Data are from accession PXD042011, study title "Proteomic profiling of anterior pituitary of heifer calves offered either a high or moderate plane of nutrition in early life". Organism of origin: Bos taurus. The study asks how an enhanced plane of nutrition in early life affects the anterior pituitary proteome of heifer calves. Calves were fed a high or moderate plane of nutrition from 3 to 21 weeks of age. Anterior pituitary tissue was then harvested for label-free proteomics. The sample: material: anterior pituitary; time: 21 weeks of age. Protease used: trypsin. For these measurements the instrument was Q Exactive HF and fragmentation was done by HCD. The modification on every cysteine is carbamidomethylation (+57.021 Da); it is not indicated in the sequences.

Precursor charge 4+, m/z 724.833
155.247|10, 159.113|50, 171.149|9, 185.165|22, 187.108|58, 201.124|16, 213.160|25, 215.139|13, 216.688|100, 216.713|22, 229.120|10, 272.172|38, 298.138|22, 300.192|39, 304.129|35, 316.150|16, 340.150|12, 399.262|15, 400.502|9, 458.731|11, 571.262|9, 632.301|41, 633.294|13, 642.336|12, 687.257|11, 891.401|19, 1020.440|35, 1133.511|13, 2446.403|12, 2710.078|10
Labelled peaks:
y6 642.336
y8^2+ 458.731
y18^2+ 1020.440
b2 187.108
b3 300.192
b4 399.262
a2 159.113
Likeliest peptide: SVIVVEDDNDEDGDDLLHHHHVSGSR (60%)